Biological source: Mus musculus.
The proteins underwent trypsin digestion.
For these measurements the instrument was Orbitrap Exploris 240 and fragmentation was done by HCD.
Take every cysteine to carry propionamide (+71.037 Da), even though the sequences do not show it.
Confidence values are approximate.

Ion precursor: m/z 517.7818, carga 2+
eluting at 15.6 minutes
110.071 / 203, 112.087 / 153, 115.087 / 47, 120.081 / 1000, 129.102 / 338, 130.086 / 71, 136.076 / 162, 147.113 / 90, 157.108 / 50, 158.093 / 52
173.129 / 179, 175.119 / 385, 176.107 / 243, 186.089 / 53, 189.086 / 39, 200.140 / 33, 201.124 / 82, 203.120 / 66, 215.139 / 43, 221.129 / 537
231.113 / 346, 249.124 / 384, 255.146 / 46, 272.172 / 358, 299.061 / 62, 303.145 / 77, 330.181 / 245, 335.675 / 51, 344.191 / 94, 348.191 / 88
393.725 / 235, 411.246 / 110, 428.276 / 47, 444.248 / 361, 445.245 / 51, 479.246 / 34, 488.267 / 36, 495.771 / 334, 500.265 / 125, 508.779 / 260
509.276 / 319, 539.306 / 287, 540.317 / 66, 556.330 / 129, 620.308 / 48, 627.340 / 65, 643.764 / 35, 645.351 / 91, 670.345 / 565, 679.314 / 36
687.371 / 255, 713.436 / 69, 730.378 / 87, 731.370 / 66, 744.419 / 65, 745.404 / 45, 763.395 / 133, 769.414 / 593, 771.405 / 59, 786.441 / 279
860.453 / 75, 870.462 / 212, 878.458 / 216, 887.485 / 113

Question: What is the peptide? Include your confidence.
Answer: FTVMQRPR
Match confidence: 0.99
Competing matches: none close

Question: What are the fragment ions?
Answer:
112.09,imm R-NH3
120.08,imm F
157.11,y1-H2O+
158.09,y1-NH3+
173.13,internal TV-CO
175.12,y1+
201.12,internal TV
221.13,a2+
231.11,b2-H2O+
249.12,b2+
255.15,y2-NH3+
272.17,y2+
330.18,b3-H2O+
335.68,y5-NH3++
344.19,y5++
348.19,b3+
393.73,y6++
411.25,y3-NH3+
428.28,y3+
444.25,y7++
508.78,precursor-H2O++
509.28,precursor-NH3++
539.31,y4-NH3+
556.33,y4+
670.35,y5-NH3+
687.37,y5+
763.40,b6+
769.41,y6-NH3+
786.44,y6+
860.45,b7+
870.46,y7-NH3+
887.49,y7+

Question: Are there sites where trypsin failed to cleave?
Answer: None were missed.